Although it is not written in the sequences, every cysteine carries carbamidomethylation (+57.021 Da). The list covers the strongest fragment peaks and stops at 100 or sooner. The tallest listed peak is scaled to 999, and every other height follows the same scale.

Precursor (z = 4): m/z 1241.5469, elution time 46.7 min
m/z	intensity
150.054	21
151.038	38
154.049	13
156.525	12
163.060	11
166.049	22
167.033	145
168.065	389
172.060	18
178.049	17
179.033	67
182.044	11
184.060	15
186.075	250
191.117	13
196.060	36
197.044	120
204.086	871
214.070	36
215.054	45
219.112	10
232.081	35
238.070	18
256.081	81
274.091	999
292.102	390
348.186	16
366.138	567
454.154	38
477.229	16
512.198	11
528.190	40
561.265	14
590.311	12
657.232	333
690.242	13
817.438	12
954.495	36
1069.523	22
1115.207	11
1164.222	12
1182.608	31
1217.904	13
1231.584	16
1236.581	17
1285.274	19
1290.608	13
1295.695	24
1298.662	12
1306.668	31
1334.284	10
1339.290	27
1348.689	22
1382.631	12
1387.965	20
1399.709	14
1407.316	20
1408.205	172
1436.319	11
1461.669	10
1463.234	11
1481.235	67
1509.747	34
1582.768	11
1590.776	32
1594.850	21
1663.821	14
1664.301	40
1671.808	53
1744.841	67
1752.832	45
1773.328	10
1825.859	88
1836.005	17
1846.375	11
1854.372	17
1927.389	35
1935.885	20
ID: AFEN(+2350.83)VTDLQWLILDHNLLENSK
How sure: high, 90%
Alternative assignments: nothing close
Calculated monoisotopic mass: 4962.1586 Da | Mass error: -0.0 ppm | Intensity explained: 77% | Bonds covered: 12 of 21 | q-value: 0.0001 | Stretches of unproven order: A1-F2, E3-V5, T6-D7, L8-Q9, W10-L11, N16-L17, N20-K22
Identified fragments: 348.186 y3, 477.229 y4, 590.311 y5, 817.438 y7, 954.495 y8, 1069.523 y9, 1182.608 y10, 1295.695 y11, 1594.850 y13, 1836.005 y15, 219.112 b2, 561.265 b5, 191.117 a2, 168.065 HexNAc-2H2O, 186.075 HexNAc-H2O, 204.086 HexNAc, 274.091 NeuAc-H2O, 292.102 NeuAc, 366.138 HexHexNAc, 512.198 HexHexNAcFuc, 528.190 Hex2HexNAc, 657.232 HexHexNAcNeuAc, 1306.668 Y0 2+, 1408.205 Y1 2+, 1481.235 Y1+Fuc 2+, 1509.747 Y2 2+, 1582.768 Y2+Fuc 2+, 1590.776 Y3 2+, 1671.808 Y4 2+, 1752.832 Y5 2+

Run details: The digesting enzyme was trypsin. The fragmentation method was HCD.